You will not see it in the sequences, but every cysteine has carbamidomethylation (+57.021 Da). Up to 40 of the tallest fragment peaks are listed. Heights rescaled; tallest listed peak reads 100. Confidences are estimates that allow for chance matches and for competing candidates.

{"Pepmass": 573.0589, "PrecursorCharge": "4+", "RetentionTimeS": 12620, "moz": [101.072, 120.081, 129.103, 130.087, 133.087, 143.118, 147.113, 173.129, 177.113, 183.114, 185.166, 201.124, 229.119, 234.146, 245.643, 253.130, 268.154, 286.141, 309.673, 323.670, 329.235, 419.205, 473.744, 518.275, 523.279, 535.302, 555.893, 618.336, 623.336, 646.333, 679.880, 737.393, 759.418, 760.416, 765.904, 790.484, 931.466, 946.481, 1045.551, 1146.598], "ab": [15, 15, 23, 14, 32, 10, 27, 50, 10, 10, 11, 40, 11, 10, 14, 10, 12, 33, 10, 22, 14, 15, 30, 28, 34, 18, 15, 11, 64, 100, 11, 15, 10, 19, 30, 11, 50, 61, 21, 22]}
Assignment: FRDVQIGDIVTVGECRPLSK [0.99]
Mods: only the fixed ones
Calculated mass: 2288.1947 Da
Precursor error: +5.1 ppm
Intensity explained: 83%
From protein: Small ribosomal subunit protein uS17 (RPS11, P62280)
Species: Homo sapiens
Peak annotations: 646.333 = b5, 623.336 = y11^2, 946.481 = y8, 931.466 = b8, 173.129 = int VT-CO, 201.124 = int VT, 523.279 = y9^2, 286.141 = int IGD, 765.904 = y14^2, 473.744 = y8^2, 518.275 = b4, 147.113 = y1, 129.103 = y1-H2O, 323.670 = b5^2, 1146.598 = y10, 1045.551 = y9, 760.416 = y6, 737.393 = y13^2, 419.205 = b3, 101.072 = immonium Q, 120.081 = immonium F, 130.087 = y1-NH3, 229.119 = int DI, 679.880 = y12^2, 618.336 = a5, 759.418 = b6, 234.146 = y2, 183.114 = int VT-H2O

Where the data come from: The sample under study is from Homo sapiens. Experimental condition: material: colorectal tissue, microdissected cells (FFPE); clinical group: cancer. Fragmentation by HCD.